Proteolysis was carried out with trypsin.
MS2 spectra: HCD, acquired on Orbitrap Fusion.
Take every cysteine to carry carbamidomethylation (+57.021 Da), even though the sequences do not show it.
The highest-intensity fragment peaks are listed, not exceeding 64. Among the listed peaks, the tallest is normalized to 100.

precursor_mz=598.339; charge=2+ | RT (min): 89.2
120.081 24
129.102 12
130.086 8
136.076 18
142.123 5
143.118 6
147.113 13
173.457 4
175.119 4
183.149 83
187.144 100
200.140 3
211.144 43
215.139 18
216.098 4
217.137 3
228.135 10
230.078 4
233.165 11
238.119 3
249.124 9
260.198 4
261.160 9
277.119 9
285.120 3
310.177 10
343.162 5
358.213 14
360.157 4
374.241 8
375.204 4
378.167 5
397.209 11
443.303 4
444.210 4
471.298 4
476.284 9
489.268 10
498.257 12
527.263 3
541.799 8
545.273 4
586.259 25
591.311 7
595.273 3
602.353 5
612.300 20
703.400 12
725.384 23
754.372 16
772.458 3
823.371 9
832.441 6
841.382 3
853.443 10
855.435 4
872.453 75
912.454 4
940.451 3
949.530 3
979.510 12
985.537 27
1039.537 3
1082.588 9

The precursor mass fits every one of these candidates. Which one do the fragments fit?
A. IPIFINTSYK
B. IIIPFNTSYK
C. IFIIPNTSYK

Candidate A.

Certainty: high
Peak labels: F immonium at 120.08 | y1-H2O+ at 129.10 | y1-NH3+ at 130.09 | Y immonium at 136.08 | y1+ at 147.11 | a2+ at 183.15 | int(IN-CO) at 200.14 | b2+ at 211.14 | int(NT) at 216.10 | int(IN) at 228.14 | int(IF-CO) at 233.17 | int(IF) at 261.16 | y2+ at 310.18 | int(PIF) at 358.21 | int(FIN) at 375.20 | y3+ at 397.21 | a4+ at 443.30 | b4+ at 471.30 | y4+ at 498.26 | y9++ at 541.80 | y5-NH3+ at 595.27 | y5+ at 612.30 | y6+ at 725.38 | y7+ at 872.45 | y8+ at 985.54 | y9+ at 1082.59
Likely also present: TIFETIDNIK, charge 2, m/z 597.33; its peaks: b2+ at 215.14 | y2+ at 260.20 | y3+ at 374.24 | y4+ at 489.27 | y5+ at 602.35 | y6+ at 703.40 | y7+ at 832.44 | y8+ at 979.51